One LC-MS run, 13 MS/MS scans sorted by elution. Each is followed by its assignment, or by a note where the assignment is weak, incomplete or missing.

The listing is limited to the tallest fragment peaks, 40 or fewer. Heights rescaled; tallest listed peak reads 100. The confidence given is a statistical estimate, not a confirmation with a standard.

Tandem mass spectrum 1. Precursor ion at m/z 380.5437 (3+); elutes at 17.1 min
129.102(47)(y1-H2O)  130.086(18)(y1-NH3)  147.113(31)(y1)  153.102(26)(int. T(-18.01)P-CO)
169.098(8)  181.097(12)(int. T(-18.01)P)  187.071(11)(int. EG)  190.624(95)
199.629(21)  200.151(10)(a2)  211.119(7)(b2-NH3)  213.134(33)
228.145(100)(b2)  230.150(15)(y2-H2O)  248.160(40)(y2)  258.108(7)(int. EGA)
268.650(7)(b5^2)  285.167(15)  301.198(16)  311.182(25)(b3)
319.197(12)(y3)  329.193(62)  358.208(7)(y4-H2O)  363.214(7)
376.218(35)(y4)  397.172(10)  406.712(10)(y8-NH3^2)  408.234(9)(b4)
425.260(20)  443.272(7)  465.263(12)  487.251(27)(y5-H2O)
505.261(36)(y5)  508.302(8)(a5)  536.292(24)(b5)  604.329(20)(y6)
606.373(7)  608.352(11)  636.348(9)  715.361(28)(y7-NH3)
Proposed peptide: RAT(-18.01)PQVEGATK
Assignment confidence: weak

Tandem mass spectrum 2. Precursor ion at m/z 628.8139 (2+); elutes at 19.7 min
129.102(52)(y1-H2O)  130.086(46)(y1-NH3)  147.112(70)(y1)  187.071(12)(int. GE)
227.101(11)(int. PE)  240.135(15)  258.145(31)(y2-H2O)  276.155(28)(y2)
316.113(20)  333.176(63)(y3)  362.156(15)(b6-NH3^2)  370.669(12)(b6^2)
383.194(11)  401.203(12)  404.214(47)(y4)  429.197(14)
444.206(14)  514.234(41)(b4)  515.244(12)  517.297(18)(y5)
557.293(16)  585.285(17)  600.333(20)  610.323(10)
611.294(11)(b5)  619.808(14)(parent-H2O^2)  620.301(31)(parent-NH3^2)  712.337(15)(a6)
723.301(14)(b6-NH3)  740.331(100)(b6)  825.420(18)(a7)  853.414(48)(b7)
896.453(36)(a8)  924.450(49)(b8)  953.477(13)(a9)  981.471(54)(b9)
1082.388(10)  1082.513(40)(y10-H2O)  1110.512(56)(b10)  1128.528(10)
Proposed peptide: RENNPELAGEK
Assignment confidence: very strong
Modifications: none
Stretches of unproven order: R1-N4

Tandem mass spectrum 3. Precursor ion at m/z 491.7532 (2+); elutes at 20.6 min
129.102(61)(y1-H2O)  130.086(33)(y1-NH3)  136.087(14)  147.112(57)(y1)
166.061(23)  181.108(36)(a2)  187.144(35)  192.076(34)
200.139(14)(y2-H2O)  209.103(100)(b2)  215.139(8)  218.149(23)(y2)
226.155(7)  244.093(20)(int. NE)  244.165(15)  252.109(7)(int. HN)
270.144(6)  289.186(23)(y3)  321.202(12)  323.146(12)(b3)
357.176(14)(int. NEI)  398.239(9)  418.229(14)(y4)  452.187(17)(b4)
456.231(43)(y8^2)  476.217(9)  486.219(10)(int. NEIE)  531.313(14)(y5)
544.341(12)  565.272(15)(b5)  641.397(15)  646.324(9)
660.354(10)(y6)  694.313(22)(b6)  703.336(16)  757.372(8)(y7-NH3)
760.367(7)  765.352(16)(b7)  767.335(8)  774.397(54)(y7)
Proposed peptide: AHNEIEAAK
Assignment confidence: strong
Modifications: none
Stretches of unproven order: none

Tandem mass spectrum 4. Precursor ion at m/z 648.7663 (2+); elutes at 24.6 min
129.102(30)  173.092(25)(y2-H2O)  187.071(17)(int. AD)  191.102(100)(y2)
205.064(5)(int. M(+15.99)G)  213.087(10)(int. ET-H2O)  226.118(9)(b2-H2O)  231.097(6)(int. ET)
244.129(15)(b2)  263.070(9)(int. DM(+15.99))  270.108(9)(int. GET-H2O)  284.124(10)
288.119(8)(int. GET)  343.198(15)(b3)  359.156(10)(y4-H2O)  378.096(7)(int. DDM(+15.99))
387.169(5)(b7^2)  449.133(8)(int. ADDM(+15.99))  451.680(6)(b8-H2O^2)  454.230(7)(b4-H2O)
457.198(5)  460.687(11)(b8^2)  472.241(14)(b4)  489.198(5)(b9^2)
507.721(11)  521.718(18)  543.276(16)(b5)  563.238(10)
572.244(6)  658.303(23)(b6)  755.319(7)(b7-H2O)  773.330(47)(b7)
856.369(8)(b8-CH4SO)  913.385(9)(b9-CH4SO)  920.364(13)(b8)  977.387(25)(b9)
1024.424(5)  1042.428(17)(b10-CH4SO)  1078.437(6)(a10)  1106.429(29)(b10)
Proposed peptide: KDVEADDM(+15.99)GETA
Assignment confidence: very strong
Modifications: oxidation on M8
Stretches of unproven order: K1-D2, T11-A12

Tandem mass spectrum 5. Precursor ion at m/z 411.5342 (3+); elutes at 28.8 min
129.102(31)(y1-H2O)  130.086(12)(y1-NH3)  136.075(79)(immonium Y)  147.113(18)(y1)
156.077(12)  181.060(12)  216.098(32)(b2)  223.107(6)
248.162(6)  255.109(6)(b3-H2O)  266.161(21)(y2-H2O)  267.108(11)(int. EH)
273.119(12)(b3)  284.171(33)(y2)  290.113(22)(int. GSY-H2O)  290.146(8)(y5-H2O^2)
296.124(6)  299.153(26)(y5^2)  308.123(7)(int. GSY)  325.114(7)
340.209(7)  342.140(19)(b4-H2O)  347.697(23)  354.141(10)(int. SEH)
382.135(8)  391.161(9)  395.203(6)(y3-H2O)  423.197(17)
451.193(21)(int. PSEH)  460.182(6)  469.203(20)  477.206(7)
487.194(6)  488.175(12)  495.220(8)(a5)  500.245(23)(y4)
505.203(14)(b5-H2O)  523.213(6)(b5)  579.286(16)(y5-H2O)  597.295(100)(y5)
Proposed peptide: SQGSYIPSEHK
Assignment confidence: very strong
Modifications: none
Stretches of unproven order: S1-Q2, S4-Y5, S8-E9

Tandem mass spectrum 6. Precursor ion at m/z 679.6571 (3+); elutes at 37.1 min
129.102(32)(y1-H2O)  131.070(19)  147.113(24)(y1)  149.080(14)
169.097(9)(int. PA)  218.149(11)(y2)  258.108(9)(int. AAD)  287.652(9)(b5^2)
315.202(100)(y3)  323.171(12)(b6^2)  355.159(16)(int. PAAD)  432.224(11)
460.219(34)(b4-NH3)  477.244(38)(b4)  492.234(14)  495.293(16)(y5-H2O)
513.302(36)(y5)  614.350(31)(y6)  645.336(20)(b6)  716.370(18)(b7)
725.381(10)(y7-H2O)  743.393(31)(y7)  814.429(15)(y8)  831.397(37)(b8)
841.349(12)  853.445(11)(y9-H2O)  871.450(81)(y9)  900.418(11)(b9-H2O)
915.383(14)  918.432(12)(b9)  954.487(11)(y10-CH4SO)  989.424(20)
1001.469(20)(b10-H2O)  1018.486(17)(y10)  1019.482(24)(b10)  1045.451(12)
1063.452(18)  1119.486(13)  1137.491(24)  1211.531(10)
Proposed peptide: KAYNPAADSTM(+15.99)GAETPTPAK
Assignment confidence: very strong
Modifications: oxidation on M11
Stretches of unproven order: K1-N4, P16-T17

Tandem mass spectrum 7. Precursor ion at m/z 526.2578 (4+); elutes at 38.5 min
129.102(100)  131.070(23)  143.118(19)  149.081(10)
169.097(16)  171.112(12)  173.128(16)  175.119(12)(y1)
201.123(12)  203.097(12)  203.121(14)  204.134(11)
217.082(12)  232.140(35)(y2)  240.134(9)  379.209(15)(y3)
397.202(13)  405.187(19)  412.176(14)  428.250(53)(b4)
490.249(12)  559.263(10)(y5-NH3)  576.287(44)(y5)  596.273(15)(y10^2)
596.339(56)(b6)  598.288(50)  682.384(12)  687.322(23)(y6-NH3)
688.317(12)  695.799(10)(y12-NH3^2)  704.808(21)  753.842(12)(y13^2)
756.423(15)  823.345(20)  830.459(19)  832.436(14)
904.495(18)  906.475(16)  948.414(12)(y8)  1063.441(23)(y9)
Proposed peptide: KAVEPAVSEKDEDQNT(-18.01)FGR
Assignment confidence: strong
Modifications: dehydration on T16
Stretches of unproven order: K1-E4, P5-A6, V7-E9, E12-Q14, N15-T16

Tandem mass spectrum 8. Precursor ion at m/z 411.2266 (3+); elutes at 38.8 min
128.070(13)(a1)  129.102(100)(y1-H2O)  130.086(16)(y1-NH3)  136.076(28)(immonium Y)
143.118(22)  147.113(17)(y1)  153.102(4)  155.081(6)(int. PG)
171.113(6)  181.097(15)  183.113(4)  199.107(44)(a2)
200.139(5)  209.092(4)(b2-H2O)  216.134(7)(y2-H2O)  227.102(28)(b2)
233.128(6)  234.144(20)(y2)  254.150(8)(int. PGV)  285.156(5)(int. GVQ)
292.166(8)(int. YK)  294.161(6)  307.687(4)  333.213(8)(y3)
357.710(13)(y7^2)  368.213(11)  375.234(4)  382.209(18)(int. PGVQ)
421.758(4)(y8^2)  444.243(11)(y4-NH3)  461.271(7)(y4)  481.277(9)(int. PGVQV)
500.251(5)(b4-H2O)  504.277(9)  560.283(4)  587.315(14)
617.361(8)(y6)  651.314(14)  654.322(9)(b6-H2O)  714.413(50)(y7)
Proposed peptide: (+26.02)-EAYKPGVQVSK
Assignment confidence: strong
Modifications: an acetaldehyde adduct on the N-terminus
Stretches of unproven order: E1-A2, G6-V7

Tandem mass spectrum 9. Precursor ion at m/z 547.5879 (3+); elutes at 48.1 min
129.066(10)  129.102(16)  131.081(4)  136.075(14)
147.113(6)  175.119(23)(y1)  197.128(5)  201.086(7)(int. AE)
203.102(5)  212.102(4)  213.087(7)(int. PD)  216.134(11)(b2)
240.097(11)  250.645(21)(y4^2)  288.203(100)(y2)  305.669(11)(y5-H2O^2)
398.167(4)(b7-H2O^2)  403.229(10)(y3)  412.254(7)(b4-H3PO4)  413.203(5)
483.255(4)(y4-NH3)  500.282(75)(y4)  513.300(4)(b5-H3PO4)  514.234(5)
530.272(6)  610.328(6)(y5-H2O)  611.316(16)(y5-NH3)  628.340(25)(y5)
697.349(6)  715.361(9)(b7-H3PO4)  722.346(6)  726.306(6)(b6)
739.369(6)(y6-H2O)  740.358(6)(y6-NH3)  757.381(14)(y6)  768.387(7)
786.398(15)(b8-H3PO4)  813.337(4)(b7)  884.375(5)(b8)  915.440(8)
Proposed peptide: SKT(+79.97)LTDSAEQPDLR
Assignment confidence: weak
Runners-up: SKTLT(+79.97)DSAEQPDLR (very weak); S(+79.97)KTLTDSAEQPDLR (very weak); SKTLTDS(+79.97)AEQPDLR (very weak)
Positional isomers that this scan does not fully resolve.

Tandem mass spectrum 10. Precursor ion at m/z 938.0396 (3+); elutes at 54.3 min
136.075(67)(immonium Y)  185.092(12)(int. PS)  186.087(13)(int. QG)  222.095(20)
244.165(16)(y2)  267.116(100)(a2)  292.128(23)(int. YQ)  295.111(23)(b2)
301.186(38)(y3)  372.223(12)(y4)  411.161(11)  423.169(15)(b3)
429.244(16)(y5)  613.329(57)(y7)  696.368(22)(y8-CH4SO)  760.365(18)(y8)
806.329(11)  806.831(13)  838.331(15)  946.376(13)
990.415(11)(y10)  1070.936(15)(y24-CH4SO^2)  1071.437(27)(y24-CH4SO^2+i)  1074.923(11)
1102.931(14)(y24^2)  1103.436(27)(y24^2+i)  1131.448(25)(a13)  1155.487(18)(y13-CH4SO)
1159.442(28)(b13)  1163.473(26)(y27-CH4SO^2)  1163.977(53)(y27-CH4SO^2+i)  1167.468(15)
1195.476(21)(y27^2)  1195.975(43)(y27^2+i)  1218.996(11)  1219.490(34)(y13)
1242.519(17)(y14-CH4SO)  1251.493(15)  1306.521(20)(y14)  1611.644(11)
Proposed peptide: MYQGGAGGAEGSAPSYSGGDDDM(+15.99)PSGAGPK with a sodium ion in place of a proton (+21.982 Da) (unlocalised)
Assignment confidence: weak

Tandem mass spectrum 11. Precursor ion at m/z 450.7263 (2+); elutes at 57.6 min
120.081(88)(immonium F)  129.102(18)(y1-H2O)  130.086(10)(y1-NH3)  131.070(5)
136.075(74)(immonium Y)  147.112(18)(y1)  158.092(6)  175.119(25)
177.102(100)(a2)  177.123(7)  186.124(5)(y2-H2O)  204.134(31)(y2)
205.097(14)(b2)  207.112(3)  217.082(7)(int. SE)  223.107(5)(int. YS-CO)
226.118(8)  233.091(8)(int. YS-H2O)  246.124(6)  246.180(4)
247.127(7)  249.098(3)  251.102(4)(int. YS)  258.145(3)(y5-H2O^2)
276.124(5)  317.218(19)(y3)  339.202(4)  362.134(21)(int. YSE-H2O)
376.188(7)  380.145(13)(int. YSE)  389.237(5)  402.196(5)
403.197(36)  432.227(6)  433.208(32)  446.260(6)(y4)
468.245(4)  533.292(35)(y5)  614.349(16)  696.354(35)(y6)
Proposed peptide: GFYSEIGK
Assignment confidence: very strong
Modifications: none
Stretches of unproven order: G1-F2

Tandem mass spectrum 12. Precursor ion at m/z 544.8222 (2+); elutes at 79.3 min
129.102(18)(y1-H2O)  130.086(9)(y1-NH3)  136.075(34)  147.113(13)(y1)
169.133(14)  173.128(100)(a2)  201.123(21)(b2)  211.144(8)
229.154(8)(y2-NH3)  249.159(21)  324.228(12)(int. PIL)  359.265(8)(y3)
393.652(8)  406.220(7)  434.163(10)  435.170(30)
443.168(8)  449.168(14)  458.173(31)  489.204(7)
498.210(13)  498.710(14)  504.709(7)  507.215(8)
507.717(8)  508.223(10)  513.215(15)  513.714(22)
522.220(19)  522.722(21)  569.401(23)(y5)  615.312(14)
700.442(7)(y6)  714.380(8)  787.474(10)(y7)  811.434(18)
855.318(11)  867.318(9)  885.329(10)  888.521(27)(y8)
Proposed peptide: SITSMPILVK
Assignment confidence: very strong
Modifications: none
Stretches of unproven order: S1-I2, P6-I7, L8-V9

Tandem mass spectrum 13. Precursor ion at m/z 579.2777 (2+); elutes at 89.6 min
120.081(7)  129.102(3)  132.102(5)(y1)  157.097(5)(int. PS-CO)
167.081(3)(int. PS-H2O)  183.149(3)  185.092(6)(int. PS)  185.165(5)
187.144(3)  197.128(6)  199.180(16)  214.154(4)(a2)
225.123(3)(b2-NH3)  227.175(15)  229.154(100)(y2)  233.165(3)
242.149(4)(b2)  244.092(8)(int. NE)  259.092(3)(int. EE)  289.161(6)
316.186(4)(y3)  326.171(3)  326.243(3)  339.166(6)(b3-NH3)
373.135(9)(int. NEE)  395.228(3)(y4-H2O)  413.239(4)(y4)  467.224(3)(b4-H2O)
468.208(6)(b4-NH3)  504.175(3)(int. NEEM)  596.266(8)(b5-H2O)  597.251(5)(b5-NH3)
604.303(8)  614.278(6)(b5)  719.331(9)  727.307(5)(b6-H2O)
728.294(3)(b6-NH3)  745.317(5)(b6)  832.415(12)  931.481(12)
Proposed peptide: QLNEEMPSPL
Assignment confidence: very strong
Modifications: none
Stretches of unproven order: Q1-L2, N3-E5

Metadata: The sample was obtained from Marchantia polymorpha. Enzyme: trypsin. Mass spectrometer Orbitrap Exploris 480, fragmentation HCD.